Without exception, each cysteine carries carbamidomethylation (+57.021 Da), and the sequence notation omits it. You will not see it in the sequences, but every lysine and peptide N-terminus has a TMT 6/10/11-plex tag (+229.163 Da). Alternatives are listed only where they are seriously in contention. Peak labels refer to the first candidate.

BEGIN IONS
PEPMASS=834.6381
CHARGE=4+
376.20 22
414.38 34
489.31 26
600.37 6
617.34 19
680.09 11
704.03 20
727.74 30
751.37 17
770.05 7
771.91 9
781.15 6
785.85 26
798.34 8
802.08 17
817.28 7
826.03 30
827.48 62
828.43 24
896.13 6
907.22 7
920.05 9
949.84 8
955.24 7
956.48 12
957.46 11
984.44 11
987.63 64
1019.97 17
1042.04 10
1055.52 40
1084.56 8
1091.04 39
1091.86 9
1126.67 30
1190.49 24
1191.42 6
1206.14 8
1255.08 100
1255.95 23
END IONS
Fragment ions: 376.20 (y1 +K); 489.31 (y2 +L); 617.34 (y3 +Q); 827.48 (y5 +PL); 414.38 (y5 2+); 956.48 (y6 +E); 1084.56 (y7 +Q); 771.91 (b11 2+); 920.05 (b13 2+ +S(ph)E); 984.44 (b14 2+ +E); 1019.97 (b15 2+ +A); 1055.52 (b16 2+ +A); 1091.04 (b17 2+ +A); 1126.67 (b18 2+ +A); 1190.49 (b19 2+ +Q); 1255.08 (b20 2+ +E); 600.37 (y3-NH3); 798.34 (b5-H2O); 1042.04 (b17-H3PO4 2+); 1206.14 (b20-H3PO4 2+); 828.43 (y5 isotope)
Candidate: DIRSDVEES(ph)DSS(ph)EEAAAAQEPLQLK
Reliability: very low, 30%
Alternatives: DIRSDVEESDS(ph)S(ph)EEAAAAQEPLQLK - very low, 25%; DIRSDVEES(ph)DS(ph)SEEAAAAQEPLQLK - very low, 15%; DIRS(ph)DVEESDSS(ph)EEAAAAQEPLQLK - very low, 10%
Protein's organism: Homo sapiens

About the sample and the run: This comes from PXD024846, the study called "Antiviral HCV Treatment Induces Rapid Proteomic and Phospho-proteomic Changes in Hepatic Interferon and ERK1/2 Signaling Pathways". Material from Homo sapiens was analysed. Conditions of this sample: material: liver biopsy; clinical group: chronic hepatitis C virus infection; treatment: before and after direct-acting antiviral therapy mixed in TMT plex. These spectra were measured on Orbitrap Fusion. Expect fragment mass errors of up to 0.5 m/z.